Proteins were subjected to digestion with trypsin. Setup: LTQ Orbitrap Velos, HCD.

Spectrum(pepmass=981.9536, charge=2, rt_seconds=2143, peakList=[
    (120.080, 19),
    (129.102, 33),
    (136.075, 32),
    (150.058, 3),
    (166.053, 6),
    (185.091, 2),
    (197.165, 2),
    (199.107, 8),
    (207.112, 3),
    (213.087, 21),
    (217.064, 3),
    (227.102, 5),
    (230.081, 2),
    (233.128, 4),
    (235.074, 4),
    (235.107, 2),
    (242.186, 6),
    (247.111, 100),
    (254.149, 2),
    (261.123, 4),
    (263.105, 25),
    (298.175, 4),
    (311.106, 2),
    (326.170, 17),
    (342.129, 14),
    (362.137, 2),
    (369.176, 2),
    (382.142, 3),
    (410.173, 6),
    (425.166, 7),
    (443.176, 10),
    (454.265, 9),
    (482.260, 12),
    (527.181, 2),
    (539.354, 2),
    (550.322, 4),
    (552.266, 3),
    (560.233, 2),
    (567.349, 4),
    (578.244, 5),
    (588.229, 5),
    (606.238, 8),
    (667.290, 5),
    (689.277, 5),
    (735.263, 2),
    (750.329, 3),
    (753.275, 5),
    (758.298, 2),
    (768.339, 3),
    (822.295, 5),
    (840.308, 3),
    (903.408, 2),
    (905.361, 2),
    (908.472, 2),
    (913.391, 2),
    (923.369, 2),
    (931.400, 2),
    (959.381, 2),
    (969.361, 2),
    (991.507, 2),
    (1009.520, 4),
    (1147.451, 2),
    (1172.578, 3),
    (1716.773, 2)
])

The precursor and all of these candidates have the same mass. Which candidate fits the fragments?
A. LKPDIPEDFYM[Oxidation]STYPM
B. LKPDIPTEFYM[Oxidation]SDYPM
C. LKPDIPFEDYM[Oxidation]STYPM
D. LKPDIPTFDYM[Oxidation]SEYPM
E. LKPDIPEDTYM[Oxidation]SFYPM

The answer is LKPDIPEDTYM[Oxidation]SFYPM, option E. A count of matched b and y ions gives 8 for A, 7 for B, 7 for C, 7 for D and 10 for E.

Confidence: 90%
Annotation:
* 120.080 = immonium F
* 136.075 = immonium Y
* 150.058 = y1
* 185.091 = internal PD-28
* 199.107 = internal PE-28
* 207.112 = internal SF-28
* 213.087 = internal PD
* 217.064 = internal M[Oxidation]S-18
* 227.102 = internal PE
* 233.128 = internal YP-28
* 235.074 = internal M[Oxidation]S
* 235.107 = internal SF
* 242.186 = b2
* 247.111 = y2
* 261.123 = internal YP
* 311.106 = internal YM[Oxidation]
* 326.170 = internal PDI
* 342.129 = internal PED
* 382.142 = internal M[Oxidation]SF
* 410.173 = y3
* 443.176 = internal PEDT
* 454.265 = b4
* 527.181 = internal DTYM[Oxidation]
* 539.354 = a5
* 550.322 = b5-17
* 552.266 = internal PDIPE
* 567.349 = b5
* 606.238 = internal PEDTY
* 667.290 = internal PDIPED
* 753.275 = internal PEDTYM[Oxidation]
* 908.472 = b8
* 991.507 = b9-18
* 1009.520 = b9
* 1172.578 = b10
* 1716.773 = b14